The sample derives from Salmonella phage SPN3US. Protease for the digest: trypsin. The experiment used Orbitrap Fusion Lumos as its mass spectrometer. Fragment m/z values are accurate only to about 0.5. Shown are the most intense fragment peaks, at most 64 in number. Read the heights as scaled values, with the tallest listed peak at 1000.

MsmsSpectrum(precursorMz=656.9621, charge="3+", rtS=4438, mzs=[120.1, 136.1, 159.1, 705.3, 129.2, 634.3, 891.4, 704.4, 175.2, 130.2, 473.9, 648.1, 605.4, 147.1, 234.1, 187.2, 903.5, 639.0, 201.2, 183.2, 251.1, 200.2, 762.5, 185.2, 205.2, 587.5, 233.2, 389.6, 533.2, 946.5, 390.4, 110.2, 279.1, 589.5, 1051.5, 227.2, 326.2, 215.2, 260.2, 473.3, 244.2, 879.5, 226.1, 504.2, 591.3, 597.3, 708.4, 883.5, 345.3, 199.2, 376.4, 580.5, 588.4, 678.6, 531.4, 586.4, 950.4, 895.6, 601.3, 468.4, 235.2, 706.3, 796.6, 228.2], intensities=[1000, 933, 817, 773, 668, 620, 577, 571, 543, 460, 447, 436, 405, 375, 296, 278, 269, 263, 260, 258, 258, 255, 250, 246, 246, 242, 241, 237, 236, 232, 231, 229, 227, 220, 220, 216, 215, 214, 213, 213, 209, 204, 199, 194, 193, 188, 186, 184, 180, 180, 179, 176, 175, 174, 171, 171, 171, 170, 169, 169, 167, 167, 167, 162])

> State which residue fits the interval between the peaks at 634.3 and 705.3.
The observed gap, 71.0, agrees with the residue mass of alanine (A), 71.0.

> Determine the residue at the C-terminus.
Arginine, i.e. R.

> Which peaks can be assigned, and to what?
175.2 is y1 +R, 533.2 is y4 +NED, 634.3 is y5 +T, 705.3 is y6 +A, 891.4 is y7 +W, 903.5 is y14(2+), 279.1 is b2 +YD, 326.2 is b5(2+) +EDK, 950.4 is b7 +IW, 251.1 is a2, 136.1 is imm. Y, 159.1 is imm. W, 706.3 is y6 M+1

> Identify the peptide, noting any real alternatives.
* YDEDKIWQWATNEDR [secure]

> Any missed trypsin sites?
Cleavage was missed after K5, for a total of 1.

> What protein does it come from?
Uncharacterized protein (SPN3US_0024, G5DEB7), residues 142 to 156.

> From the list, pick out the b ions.
b2, b5 and b7.

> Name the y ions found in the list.
y1, y4, y5, y6, y7 and y14.